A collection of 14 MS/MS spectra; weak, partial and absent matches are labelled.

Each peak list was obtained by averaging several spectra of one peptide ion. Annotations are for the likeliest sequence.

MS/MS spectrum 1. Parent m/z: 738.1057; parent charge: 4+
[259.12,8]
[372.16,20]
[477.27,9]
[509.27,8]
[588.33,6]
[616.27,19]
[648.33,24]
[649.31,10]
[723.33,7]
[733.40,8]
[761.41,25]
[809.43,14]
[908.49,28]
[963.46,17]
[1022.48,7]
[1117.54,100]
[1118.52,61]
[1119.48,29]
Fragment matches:
y8+	809.43
y10+	963.46
y12+	1117.54
b5+	648.33
b6+	761.41
b7+	908.49
b19++	1022.48
b3-H2O+	372.16
a6+	733.40
b5+ M+1	649.31
Best match: EIFEELFPLPSAAEC[+57.0215]VPGGPSVAC[+57.0215]SSAK
Reliability: very likely, 90%

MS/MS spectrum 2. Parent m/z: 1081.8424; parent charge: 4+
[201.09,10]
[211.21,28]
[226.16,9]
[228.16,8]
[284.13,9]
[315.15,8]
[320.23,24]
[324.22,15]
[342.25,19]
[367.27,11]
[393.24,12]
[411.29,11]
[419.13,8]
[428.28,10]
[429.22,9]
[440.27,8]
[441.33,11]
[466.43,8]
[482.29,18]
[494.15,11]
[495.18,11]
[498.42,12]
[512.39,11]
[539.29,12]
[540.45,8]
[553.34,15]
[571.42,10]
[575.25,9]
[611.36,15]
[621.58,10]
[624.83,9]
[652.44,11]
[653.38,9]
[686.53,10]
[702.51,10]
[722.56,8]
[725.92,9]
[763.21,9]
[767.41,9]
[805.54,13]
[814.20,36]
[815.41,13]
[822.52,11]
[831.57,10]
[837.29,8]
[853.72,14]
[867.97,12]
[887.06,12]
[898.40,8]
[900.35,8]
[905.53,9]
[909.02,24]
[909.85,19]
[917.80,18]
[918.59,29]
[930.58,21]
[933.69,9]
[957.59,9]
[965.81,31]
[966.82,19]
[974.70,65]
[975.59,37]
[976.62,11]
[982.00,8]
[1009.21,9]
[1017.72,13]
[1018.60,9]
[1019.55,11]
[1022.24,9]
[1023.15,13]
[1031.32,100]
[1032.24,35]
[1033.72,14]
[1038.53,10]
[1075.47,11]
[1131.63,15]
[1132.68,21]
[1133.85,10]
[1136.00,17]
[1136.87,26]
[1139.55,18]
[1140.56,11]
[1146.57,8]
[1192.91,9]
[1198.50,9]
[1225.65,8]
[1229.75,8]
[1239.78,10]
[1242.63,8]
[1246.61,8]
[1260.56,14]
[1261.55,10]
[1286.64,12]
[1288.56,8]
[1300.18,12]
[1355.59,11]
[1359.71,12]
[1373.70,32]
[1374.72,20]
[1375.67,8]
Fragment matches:
y3+	367.27
y4+	482.29
y5+	553.34
y6+	652.44
y9+	1038.53
y10+	1139.55
y11+	1286.64
y12+	1373.70
y15++	814.20
y21++	1132.68
b4+	411.29
b21++	1031.32
b24++	1192.91
b26++	1300.18
b27+++	900.35
b4-H2O+	393.24
b21-H2O++	1022.24
a5+	440.27
y10+ M+1	1140.56
y12+ M+1	1374.72
Best match: GKQPGEVEVPVIGGHSGVTIL[+6.0201]PLLSQVPGVSFTEQEVADL[+6.0201]TK
Reliability: very likely, 90%

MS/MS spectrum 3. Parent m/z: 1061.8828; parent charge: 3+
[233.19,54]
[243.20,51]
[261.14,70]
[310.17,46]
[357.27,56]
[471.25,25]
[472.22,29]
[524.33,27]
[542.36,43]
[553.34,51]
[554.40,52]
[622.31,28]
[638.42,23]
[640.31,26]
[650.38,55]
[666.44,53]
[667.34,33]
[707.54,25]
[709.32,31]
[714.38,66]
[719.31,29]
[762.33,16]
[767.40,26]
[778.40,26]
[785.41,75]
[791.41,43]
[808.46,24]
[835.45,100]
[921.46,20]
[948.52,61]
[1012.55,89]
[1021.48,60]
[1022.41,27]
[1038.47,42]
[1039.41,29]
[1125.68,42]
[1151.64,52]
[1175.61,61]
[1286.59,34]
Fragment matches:
y4+	542.36
y6+	714.38
y7+	785.41
y9+	1012.55
y10+	1125.68
b2+	261.14
b5+	640.31
b10+	1038.47
b11+	1151.64
y4-H2O+	524.33
y7-H2O+	767.40
b2-H2O+	243.20
b5-H2O+	622.31
b7-H2O+	835.45
a2+	233.19
b10-NH3+ or b19-H2O++	1021.48
b10+ M+1	1039.41
Best match: FLYDTNVGAGLPVIENLQNLLNAGDEL[+6.0201]M[+15.9949]K
Reliability: very likely, 90%

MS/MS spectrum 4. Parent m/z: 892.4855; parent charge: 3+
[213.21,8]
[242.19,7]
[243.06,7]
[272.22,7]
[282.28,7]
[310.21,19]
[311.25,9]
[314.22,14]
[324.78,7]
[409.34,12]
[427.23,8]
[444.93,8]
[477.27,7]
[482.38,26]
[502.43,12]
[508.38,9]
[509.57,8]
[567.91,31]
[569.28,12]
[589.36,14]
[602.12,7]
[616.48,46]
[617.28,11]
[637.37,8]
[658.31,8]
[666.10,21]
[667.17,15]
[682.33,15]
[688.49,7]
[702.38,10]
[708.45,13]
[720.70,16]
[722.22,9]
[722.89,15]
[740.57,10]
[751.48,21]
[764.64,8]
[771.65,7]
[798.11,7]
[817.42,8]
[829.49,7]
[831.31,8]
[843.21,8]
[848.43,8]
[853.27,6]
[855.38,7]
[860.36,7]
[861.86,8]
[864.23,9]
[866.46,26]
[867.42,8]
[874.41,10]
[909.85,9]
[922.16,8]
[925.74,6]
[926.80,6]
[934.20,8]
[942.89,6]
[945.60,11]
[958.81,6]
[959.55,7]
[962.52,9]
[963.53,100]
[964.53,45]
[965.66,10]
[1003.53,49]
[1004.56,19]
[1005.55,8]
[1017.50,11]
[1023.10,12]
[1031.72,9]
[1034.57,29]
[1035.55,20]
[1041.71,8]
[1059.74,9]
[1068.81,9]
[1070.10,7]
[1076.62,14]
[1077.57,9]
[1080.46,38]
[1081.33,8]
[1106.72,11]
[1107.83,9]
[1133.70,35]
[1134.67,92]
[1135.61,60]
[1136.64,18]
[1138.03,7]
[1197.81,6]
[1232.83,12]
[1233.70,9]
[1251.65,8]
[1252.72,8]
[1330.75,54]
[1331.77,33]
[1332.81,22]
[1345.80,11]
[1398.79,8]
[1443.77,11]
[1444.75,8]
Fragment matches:
y4+	508.38
y5+	637.37
y6+	751.48
y7+	866.46
y8+	963.53
y8++	482.38
y9+	1034.57
y10+	1133.70
y12+	1345.80
y14++	771.65
b6+	589.36
b7+	702.38
b8+	817.42
b8++	409.34
b9++	444.93
b10+	1003.53
b10++	502.43
b11+	1134.67
b11++	567.91
b12++	616.48
b13+	1330.75
b13++	666.10
b14+	1443.77
y7-H2O+	848.43
y13++ or b14++	722.89
y11+ or y23-NH3++	1232.83
y7+ M+1	867.42
y8+ M+1	964.53
b10+ M+1	1004.56
y9+ M+1	1035.55
b11+ M+1	1135.61
b13+ M+1	1331.77
Best match: HGPLALIDADMPVIVVAPN[+0.9840]NELL[+6.0201]EK
Reliability: very likely, 90%
Also possible: HGPLALIDADMPVIVVAPNN[+0.9840]ELL[+6.0201]EK (long shot, 5%)

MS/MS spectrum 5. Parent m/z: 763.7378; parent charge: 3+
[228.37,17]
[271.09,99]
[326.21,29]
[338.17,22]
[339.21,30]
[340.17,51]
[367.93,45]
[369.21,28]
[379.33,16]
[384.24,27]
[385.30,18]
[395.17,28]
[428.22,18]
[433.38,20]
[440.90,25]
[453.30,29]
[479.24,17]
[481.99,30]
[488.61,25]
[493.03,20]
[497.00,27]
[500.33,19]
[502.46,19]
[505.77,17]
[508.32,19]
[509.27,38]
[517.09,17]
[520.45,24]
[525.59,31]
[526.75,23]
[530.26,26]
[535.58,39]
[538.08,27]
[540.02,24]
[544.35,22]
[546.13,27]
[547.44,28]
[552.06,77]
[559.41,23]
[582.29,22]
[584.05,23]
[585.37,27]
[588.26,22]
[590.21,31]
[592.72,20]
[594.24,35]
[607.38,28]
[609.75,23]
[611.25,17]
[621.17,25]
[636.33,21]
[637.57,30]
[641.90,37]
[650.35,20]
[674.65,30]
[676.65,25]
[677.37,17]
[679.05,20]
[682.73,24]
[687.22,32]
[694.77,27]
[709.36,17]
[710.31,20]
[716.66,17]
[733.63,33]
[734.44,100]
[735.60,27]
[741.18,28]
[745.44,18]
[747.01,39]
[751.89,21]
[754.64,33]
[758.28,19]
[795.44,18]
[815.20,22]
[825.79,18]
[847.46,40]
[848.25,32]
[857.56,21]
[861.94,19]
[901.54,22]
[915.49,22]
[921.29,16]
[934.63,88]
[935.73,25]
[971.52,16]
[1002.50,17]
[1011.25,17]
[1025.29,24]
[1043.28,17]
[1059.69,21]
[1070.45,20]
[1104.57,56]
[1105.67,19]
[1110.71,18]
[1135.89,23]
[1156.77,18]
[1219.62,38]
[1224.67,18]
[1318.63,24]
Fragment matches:
y4+	508.32
y6+	734.44
y6++	367.93
y7+	847.46
y8+	934.63
y10+	1104.57
y11+	1219.62
y12+	1318.63
y13++	733.63
y19++	1059.69
b3+	271.09
b4+	384.24
b7+	709.36
b10+	1070.45
b10++	535.58
y6+ M+1	735.60
y8+ M+1	935.73
y10+ M+1	1105.67
Best match: GNVIDPLDM[+15.9949]VDGISLPEL[+6.0201]LEK
Reliability: near certain, 99%

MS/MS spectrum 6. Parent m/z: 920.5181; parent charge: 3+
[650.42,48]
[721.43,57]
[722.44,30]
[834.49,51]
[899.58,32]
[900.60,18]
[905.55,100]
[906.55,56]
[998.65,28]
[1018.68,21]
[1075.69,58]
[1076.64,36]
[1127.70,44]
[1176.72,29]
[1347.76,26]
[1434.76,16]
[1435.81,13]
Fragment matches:
y6+	650.42
y7+	721.43
y8+	834.49
y9+	905.55
y10+	1018.68
y11+	1075.69
y12+	1176.72
y14+	1347.76
y15+	1434.76
b9+	899.58
b10+	998.65
b11+	1127.70
y7+ M+1	722.44
b9+ M+1	900.60
y9+ M+1	906.55
y11+ M+1	1076.64
y15+ M+1	1435.81
Best match: GVL[+6.0201]KPGVELVEPTSGNTGIALAYVAAAR
Reliability: very likely, 90%

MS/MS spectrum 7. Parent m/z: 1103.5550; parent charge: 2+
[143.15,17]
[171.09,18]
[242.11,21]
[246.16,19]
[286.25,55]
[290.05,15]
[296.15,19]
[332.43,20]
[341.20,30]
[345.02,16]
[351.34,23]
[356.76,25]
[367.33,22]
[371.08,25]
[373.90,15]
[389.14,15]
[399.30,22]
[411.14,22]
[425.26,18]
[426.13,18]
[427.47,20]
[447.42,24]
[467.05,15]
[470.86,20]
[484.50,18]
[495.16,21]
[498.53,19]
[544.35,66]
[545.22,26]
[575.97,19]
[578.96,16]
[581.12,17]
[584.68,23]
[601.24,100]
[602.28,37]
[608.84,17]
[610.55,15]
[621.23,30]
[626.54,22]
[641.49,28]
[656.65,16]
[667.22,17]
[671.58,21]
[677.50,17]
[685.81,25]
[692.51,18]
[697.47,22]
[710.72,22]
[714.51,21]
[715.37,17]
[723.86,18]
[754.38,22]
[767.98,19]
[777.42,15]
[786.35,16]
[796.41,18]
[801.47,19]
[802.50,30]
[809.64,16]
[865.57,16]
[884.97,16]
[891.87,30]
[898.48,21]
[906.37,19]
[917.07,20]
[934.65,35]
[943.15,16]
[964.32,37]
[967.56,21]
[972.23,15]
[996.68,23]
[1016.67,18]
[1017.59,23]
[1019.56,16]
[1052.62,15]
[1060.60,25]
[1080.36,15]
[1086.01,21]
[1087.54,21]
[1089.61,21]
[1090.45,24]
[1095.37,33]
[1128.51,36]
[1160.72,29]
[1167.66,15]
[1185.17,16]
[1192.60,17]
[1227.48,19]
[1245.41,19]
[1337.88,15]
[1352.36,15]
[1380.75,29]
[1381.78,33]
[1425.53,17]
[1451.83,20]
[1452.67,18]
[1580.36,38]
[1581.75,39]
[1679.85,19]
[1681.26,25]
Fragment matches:
y4+	332.43
y5+	447.42
y6+	544.35
y7+	601.24
y8+	714.51
y10+	898.48
y14+	1380.75
y15+	1451.83
y17+	1679.85
b2+	171.09
b3+	286.25
b4+	399.30
b6+	626.54
y8-NH3+	697.47
b9-H2O+	865.57
b11-NH3+	1128.51
a2+	143.15
b8-NH3+ or y9-H2O+	809.64
y6+ M+1	545.22
y7+ M+1	602.28
y15+ M+1	1452.67
Best match: GIDLQVEAGDFYALLGPN[+0.9840]GAGK
Reliability: near certain, 99%

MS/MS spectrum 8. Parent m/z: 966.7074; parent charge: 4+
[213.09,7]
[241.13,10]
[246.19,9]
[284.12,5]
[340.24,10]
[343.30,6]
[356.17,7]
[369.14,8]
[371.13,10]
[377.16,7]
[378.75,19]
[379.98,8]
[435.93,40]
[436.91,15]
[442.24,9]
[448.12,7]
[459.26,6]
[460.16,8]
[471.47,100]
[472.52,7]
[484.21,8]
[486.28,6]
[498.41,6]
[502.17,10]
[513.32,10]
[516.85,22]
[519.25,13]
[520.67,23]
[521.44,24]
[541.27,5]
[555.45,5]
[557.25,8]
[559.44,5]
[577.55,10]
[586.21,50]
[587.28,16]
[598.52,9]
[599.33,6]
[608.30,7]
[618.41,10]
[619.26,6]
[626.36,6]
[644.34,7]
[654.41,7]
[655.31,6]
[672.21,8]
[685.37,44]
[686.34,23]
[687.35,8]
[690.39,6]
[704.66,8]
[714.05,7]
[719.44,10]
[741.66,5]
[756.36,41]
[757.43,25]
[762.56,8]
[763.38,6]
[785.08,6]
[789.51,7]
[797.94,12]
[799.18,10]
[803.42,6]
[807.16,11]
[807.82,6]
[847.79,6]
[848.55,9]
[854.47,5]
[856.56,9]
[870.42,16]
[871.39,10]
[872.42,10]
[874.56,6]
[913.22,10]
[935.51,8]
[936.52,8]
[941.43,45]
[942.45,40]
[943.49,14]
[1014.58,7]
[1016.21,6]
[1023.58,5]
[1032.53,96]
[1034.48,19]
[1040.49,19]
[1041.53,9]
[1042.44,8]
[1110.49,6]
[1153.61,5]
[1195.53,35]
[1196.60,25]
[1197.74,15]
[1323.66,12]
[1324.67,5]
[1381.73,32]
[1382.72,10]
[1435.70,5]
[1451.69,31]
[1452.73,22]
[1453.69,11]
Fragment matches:
y2+	246.19
y3+	377.16
y4+	448.12
y5+	519.25
y6+	618.41
y7+	719.44
y8+	848.55
y9+	935.51
y10+	1032.53
y10++	516.85
y11+	1195.53
y11++	598.52
y12+	1323.66
y14+	1451.69
y5-NH3+	502.17
y10-H2O+	1014.58
y11+ M+1	1196.60
y12+ M+1	1324.67
y14+ M+1	1452.73
Best match: AEVM[+15.9949]DVANAVL[+6.0201]DGTDAVM[+15.9949]LSAETAAGQYPSETVAAMAR
Reliability: very likely, 90%

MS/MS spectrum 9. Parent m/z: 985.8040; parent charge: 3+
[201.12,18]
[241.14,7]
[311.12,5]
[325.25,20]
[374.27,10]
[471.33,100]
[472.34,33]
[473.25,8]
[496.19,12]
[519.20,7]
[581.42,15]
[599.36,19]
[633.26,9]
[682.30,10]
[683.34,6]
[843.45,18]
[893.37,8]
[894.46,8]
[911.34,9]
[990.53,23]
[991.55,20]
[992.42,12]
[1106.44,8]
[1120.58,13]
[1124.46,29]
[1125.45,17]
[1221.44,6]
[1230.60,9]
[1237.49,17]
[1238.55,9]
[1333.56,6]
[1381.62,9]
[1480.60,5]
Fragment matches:
y4+	374.27
y5+	471.33
y6+	599.36
y8+	843.45
y9+	990.53
b13+	1381.62
b14+	1480.60
y2-NH3+	201.12
y6-H2O+	581.42
y11-NH3+	1230.60
b13-H2O++	682.30
Best match: MNIIN[+0.9840]GGEHADNNVDIQEFMIQPVGAK
Reliability: long shot, 35%
Also possible: MNIINGGEHADNN[+0.9840]VDIQEFMIQPVGAK (long shot, 20%); MNIINGGEHADN[+0.9840]NVDIQEFMIQPVGAK (long shot, 15%); MN[+0.9840]IINGGEHADNNVDIQEFMIQPVGAK (long shot, 15%)

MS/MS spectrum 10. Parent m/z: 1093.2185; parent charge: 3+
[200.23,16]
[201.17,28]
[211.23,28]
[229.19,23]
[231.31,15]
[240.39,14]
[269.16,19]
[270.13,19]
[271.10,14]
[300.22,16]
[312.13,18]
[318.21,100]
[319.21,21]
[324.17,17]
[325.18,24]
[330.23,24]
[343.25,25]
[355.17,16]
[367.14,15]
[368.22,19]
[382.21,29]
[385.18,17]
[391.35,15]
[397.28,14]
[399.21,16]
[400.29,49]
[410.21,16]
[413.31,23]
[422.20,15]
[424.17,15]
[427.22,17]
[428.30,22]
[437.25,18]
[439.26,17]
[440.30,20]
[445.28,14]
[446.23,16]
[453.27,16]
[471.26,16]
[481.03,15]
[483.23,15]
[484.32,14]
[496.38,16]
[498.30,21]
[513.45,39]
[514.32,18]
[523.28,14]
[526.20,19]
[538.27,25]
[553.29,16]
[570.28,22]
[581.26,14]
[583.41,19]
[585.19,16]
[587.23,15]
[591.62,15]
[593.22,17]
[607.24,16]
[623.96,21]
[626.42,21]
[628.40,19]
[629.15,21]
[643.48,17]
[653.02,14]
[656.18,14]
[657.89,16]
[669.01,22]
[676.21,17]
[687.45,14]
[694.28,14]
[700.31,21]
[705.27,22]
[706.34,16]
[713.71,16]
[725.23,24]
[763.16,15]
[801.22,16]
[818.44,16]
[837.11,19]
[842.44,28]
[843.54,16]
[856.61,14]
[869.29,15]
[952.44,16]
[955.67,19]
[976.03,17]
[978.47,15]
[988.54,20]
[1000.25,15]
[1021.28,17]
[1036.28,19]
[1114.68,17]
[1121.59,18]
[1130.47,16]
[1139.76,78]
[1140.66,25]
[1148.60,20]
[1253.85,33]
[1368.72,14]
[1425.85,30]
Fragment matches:
y3+	343.25
y4+	400.29
y5+	513.45
y6+	626.42
y9+	955.67
y11+	1139.76
y12+	1253.85
y13+	1368.72
y14+	1425.85
b5+	538.27
y2-NH3+	229.19
y5-NH3+	496.38
b12-H2O+	1148.60
y11+ M+1	1140.66
Best match: GVSFFN[+0.9840]SVGGNVVAQVTGMGDNPSLSELIGPVK
Reliability: toss-up, 50%
Also possible: GVSFFNSVGGN[+0.9840]VVAQVTGMGDNPSLSELIGPVK (long shot, 35%)

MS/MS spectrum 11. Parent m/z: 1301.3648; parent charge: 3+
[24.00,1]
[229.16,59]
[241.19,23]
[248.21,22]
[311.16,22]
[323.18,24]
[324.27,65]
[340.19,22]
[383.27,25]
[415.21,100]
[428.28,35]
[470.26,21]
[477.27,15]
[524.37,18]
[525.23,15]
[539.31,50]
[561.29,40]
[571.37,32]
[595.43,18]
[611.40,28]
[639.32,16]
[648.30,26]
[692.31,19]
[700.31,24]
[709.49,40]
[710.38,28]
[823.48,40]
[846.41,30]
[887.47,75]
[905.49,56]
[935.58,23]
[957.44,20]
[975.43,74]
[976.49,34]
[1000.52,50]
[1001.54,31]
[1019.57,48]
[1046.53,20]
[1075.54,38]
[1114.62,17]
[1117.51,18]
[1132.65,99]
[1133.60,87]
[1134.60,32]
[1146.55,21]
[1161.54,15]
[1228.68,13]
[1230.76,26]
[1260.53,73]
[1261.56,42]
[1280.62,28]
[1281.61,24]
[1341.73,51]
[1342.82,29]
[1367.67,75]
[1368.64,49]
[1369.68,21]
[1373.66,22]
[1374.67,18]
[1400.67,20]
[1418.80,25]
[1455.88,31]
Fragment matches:
y2+	248.21
y11+	1280.62
y12+	1367.67
b4+	415.21
b6+	611.40
b8+	823.48
b12+	1161.54
b15+	1418.80
b7-H2O+	692.31
b15-H2O+	1400.67
b23-H2O++	1132.65
a11+	1046.53
y11+ M+1	1281.61
y12+ M+1	1368.64
Best match: GEVEVPVIGGHSGVTILPLLSQVPGVSFTEQEVADLTK
Reliability: very likely, 90%

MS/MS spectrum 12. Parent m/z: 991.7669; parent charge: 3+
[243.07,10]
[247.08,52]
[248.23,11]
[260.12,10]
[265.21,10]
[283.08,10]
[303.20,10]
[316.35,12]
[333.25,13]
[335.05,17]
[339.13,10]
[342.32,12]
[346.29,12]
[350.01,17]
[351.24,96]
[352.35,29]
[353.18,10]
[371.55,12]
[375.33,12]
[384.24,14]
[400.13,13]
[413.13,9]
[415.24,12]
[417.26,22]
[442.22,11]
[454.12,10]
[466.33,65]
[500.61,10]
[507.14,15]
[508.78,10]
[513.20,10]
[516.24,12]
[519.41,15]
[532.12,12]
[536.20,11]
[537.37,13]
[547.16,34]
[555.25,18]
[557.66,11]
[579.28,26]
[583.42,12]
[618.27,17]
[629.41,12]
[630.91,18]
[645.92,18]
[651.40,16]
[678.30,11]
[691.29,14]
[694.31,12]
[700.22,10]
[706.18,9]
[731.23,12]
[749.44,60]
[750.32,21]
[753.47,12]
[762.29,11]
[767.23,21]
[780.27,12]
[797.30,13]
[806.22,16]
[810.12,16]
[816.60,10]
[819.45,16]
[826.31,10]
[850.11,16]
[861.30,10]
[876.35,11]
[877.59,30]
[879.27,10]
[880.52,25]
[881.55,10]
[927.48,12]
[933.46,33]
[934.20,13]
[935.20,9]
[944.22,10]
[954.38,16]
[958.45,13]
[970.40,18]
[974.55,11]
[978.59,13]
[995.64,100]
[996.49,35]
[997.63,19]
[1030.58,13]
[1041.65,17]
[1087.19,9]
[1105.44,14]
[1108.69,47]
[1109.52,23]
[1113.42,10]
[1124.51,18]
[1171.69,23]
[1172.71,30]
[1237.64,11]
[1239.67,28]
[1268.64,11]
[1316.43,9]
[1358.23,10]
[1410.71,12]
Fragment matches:
y5+	579.28
y7+	749.44
y8+	880.52
y9+	995.64
y10+	1108.69
y11+	1239.67
y13+	1410.71
b10+	970.40
b18++	933.46
y4-H2O+	442.22
b6-H2O+	547.16
b12-H2O+	1124.51
y7+ M+1	750.32
y8+ M+1	881.55
y9+ M+1	996.49
y10+ M+1	1109.52
Best match: GGDGN[+0.9840]YGYNAATEEYGNMIDMGIL[+6.0201]DPTK
Reliability: likely, 65%
Also possible: GGDGNYGYN[+0.9840]AATEEYGNMIDMGIL[+6.0201]DPTK (long shot, 25%)

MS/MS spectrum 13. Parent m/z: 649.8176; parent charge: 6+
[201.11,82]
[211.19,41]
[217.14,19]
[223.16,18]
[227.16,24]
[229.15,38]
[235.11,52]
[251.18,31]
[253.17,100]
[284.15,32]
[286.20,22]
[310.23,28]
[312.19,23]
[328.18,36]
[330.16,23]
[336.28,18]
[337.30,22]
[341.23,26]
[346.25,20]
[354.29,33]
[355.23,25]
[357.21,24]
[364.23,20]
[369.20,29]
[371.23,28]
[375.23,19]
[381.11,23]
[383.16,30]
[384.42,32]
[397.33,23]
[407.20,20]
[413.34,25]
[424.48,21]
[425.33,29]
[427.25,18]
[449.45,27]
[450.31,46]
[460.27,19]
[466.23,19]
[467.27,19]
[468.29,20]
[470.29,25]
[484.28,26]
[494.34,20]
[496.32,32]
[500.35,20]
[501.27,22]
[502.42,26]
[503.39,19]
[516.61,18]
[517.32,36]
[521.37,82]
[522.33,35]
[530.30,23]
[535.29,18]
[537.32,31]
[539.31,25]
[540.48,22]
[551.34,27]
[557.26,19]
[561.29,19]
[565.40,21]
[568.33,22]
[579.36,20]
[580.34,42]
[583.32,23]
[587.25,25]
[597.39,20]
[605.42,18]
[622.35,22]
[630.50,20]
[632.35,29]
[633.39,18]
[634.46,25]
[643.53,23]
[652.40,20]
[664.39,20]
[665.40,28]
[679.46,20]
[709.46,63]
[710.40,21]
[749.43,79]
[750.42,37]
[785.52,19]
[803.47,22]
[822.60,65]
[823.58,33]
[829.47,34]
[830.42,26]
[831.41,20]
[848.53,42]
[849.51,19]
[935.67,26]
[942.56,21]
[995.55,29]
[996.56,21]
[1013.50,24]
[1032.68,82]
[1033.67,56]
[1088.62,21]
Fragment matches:
y2+	253.17
y3+	354.29
y4+	467.27
y5+	580.34
y6+	679.46
b2+	251.18
b5+	450.31
b6+	521.37
b7+	634.46
b8+	749.43
b8++	375.23
b9+	848.53
b10+	995.55
b12++	597.39
y2-H2O+	235.11
b6+ M+1	522.33
b8+ M+1	750.42
b9+ M+1	849.51
b10+ M+1	996.56
Best match: HLAGAAIDVFPTEPATNSDPFTSPLC[+57.0215]EFDNVLLTPH
Reliability: very likely, 90%

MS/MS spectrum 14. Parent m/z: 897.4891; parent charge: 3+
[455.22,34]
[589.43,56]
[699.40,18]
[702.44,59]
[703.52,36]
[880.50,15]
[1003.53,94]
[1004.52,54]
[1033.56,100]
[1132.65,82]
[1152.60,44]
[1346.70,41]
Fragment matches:
y9+	1033.56
y10+	1132.65
b6+	589.43
b7+	702.44
b10+	1003.53
b13+	1346.70
b10+ M+1	1004.52
Best match: HGPLALIDADM[+15.9949]PVIVVAPNNEL[+6.0201]LEK
Reliability: very likely, 90%

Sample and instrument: Organism(s): Escherichia coli. Fragmentation: HCD. The fragment scans are low resolution (about ±0.5 m/z).